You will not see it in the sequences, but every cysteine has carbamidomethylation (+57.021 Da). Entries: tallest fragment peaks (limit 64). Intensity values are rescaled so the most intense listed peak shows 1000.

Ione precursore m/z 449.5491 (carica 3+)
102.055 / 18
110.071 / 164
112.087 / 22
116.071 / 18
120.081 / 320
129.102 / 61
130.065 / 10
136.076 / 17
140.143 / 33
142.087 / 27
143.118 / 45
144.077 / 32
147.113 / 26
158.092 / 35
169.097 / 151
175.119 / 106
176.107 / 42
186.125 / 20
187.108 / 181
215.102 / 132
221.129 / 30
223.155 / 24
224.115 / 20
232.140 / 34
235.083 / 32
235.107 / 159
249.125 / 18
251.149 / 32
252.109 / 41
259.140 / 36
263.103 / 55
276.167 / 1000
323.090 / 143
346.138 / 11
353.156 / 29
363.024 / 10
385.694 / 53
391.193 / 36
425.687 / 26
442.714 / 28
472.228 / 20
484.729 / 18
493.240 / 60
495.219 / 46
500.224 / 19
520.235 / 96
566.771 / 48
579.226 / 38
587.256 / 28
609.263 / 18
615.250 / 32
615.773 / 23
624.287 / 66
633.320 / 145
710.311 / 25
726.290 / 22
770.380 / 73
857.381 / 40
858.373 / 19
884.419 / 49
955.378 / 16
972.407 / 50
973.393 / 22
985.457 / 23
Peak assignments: 175.119 y1+, 276.167 y2+, 391.193 y3+, 520.235 y4+, 633.320 y5+, 770.380 y6+, 385.694 y6++, 884.419 y7+, 442.714 y7++, 493.240 y8++, 566.771 y9++, 624.287 y10++, 215.102 b2+, 158.092 y1-NH3+, 259.140 y2-NH3+, 252.109 y4-NH3++, 484.729 y8-NH3++, 615.773 y10-NH3++, 187.108 a2+, 221.129 int FT-CO, 223.155 int HL-CO, 235.107 int DF-CO, 249.125 int FT, 251.149 int HL, 263.103 int DF, 353.156 int TNH, 495.219 int HLED, 500.224 int FTNH, 102.055 imm E, 110.071 imm H, 112.087 imm R-NH3, 120.081 imm F
Suggested sequence: VDFTNHLEDTR
Posterior probability: 99%
Calculated monoisotopic mass: 1345.6262 Da
Precursor error: -0.6 ppm
Share of listed intensity explained: 74%
From protein: Serpin B7 (SERPINB7, O75635)
Location: 129-139
Taxon: Homo sapiens
Neutral mass: 1345.625 Da
Order not shown by the fragments: none

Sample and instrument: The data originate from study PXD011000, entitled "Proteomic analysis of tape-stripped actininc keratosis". Organism(s): Homo sapiens. The study evaluates tape stripping of the stratum corneum as a non-invasive way to profile the skin proteome in actinic keratosis. Tape strips from lesional and normal skin of five patients were analysed by label-free LC-MS/MS, each in two technical replicate injections. Protease: trypsin. Mass spectrometer Q Exactive, fragmentation HCD.